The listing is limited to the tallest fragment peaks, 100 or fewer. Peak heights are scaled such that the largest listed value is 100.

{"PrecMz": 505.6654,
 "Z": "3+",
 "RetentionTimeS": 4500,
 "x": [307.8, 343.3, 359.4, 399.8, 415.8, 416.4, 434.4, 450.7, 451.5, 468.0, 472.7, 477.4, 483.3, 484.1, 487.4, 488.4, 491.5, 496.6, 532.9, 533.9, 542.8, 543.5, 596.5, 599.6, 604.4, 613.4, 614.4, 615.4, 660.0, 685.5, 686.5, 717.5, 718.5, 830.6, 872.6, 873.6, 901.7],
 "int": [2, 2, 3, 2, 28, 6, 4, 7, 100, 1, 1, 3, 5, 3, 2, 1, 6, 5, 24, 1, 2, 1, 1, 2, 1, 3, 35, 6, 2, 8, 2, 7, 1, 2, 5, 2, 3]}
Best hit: (+304.21)-SVLLLAYK(+304.21), probability 99%
Calculated monoisotopic mass: 1513.9729 Da; Mass error: +1.0 ppm; Matched intensity: 82%; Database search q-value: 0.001; Observed mass: 1513.974 Da
Labelled peaks: 307.8: y2^2, 343.3: y3^2, 359.4: b4^2, 399.8: y4^2, 415.8: b5^2, 434.4: y1-17, 451.5: y1 or b6^2, 491.5: b2, 532.9: b7^2, 614.4: y2, 615.4: y2 iso1, 685.5: y3, 686.5: y3 iso1, 717.5: b4, 718.5: b4 iso1, 830.6: b5, 901.7: b6

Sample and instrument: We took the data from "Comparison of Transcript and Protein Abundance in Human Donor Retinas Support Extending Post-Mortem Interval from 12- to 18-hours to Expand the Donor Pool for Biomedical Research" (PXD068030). organism=Homo sapiens. Digestion enzyme: trypsin. Acquisition: CID on Orbitrap Eclipse. MS2 resolution: low (0.5 m/z tolerance).